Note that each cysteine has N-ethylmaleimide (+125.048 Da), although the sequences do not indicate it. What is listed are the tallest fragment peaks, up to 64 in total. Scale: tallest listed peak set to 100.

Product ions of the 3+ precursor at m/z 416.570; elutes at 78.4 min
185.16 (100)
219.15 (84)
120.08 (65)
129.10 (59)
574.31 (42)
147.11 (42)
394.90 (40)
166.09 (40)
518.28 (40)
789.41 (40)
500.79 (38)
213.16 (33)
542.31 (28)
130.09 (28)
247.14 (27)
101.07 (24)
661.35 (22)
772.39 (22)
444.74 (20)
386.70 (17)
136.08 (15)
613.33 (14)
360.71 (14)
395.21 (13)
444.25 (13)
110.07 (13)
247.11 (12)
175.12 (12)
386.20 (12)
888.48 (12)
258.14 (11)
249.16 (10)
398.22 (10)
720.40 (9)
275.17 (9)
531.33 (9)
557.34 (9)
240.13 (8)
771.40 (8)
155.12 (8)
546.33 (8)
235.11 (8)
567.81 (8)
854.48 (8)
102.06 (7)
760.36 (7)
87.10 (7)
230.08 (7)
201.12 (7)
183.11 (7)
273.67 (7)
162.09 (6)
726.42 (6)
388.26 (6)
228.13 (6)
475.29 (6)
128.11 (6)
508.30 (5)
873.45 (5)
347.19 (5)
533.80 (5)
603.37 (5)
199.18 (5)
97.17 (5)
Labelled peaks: 147.11 [y_1 +K] | 347.19 [y_3 +AE] | 475.29 [y_4 +K] | 546.33 [y_5 +A] | 273.67 [y_5(2+)] | 661.35 [y_6 +D] | 789.41 [y_7 +Q] | 395.21 [y_7(2+)] | 888.48 [y_8 +V] | 444.74 [y_8(2+)] | 518.28 [y_9(2+) +F] | 567.81 [y_10(2+) +V] | 213.16 [b_2 +LV] | 129.10 [y_1-H2O] | 130.09 [y_1-NH3] | 258.14 [y_2-H2O] | 771.40 [y_7-H2O] | 772.39 [y_7-NH3] | 386.20 [y_7-H2O(2+)] | 386.70 [y_7-NH3(2+)] | 185.16 [a_2] | 219.15 [internal VF-CO] | 228.13 [internal VQ] | 247.14 [internal VF] | 101.07 [Q immonium] | 102.06 [E immonium] | 120.08 [F immonium]
ID: LVFVQDAKAEK
Probability correct: 99%
Elemental formula: C57H94N14O17 | Matched intensity: 61% | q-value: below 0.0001 | Order taken from the database: A9-E10

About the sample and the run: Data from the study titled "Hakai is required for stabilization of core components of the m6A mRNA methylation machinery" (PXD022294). Sampled organism(s): Drosophila melanogaster. Sample conditions: strain: S2R+; material: cells; genotype: control knockdown (lacZ dsRNA). Enzymatic digestion was performed using trypsin. The mass spectrometer used was Q Exactive Plus, with HCD as the fragmentation method.